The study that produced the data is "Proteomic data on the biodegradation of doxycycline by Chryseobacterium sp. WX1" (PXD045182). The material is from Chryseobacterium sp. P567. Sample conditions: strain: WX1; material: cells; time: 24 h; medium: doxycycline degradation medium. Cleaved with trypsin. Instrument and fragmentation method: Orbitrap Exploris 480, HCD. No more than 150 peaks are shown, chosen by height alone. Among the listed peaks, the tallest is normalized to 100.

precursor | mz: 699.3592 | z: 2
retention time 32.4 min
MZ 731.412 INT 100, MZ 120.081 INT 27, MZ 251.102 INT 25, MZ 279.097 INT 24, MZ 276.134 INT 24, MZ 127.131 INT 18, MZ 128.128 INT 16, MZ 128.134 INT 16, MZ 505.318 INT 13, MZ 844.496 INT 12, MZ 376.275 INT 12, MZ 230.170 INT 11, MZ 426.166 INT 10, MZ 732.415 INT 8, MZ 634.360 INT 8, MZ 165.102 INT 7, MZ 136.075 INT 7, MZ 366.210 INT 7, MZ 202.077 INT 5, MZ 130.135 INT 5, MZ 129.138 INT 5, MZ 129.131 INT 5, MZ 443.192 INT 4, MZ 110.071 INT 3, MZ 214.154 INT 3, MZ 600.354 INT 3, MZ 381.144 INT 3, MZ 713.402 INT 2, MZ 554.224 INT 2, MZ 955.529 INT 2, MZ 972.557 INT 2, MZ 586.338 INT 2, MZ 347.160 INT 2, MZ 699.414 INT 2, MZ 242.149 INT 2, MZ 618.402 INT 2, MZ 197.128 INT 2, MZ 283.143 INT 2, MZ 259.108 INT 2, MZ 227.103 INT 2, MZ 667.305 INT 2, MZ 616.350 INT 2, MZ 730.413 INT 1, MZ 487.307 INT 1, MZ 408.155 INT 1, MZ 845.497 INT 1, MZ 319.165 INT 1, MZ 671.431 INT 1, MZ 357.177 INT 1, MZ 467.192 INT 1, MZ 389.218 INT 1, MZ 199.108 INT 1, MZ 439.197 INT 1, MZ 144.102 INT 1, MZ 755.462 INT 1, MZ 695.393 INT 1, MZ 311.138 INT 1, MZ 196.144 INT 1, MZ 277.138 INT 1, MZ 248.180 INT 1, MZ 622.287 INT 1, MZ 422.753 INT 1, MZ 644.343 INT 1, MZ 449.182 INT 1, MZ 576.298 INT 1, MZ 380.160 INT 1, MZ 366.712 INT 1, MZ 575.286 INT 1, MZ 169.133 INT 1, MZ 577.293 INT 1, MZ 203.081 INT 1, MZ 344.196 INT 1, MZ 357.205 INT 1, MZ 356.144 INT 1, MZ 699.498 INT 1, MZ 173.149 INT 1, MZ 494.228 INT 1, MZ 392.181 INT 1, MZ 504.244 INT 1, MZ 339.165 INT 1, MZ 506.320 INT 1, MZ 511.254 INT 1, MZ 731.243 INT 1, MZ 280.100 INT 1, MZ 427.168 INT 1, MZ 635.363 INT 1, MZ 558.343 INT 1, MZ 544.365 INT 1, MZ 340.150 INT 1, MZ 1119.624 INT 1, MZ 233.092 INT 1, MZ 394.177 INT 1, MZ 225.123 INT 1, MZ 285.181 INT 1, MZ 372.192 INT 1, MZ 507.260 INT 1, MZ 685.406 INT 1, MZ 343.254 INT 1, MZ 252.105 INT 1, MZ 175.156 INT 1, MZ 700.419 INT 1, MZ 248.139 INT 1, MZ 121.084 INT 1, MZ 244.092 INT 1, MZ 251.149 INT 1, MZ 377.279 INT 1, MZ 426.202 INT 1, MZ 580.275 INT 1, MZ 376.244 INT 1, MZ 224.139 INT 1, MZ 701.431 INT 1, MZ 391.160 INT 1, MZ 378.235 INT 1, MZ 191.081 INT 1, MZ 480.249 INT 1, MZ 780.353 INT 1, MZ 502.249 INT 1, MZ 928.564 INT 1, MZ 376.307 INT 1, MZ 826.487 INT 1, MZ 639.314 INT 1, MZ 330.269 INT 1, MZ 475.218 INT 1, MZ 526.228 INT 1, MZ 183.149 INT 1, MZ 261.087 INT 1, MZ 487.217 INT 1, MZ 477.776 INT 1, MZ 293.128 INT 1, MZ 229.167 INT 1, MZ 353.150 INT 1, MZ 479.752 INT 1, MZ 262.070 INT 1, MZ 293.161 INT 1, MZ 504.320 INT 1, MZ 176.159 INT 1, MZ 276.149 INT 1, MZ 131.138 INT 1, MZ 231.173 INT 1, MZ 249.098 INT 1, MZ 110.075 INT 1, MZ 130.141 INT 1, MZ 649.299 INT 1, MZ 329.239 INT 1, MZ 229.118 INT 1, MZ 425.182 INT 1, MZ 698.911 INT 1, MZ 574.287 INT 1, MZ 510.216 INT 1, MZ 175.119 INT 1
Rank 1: DYFQLPEEK(tmt) (0.99)
Mods: a TMT 6/10/11-plex tag on K9
Calculated monoisotopic mass: 1396.7077 Da
Bonds covered: 7 of 8
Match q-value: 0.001
Observed mass: 1396.704 Da
Stretches of unproven order: D1-Y2
Labelled peaks: 376.275 = y1, 505.318 = y2, 634.360 = y3, 731.412 = y4, 366.210 = y4(2+), 844.496 = y5, 422.753 = y5(2+), 972.557 = y6, 1119.624 = y7, 279.097 = b2, 426.166 = b3, 554.224 = b4, 667.305 = b5, 487.307 = y2-H2O, 616.350 = y3-H2O, 713.402 = y4-H2O, 357.205 = y4-H2O(2+), 826.487 = y5-H2O, 955.529 = y6-NH3, 477.776 = y6-H2O(2+), 261.087 = b2-H2O, 408.155 = b3-H2O, 649.299 = b5-H2O, 251.102 = a2, 526.228 = a4, 639.314 = a5, 199.108 = PE-CO internal, 214.154 = QL-CO internal, 227.103 = PE internal, 242.149 = QL internal, 248.139 = FQ-CO internal, 276.134 = FQ internal, 283.143 = YF-CO internal, 311.138 = YF internal, 356.144 = PEE internal, 389.218 = FQL internal, 439.197 = YFQ internal, 120.081 = Imm-F, 136.075 = Imm-Y, 230.170 = intact tag, 127.131 = reporter, 128.128 = reporter, 128.134 = reporter, 129.131 = reporter, 129.138 = reporter, 130.135 = reporter, 130.141 = reporter, 131.138 = reporter, 121.084 = Imm-F M+1, 231.173 = intact tag M+1, 252.105 = a2 M+1, 277.138 = FQ internal M+1, 280.100 = b2 M+1, 366.712 = y4(2+) M+1, 377.279 = y1 M+1, 427.168 = b3 M+1, 506.320 = y2 M+1, 635.363 = y3 M+1, 732.415 = y4 M+1, 845.497 = y5 M+1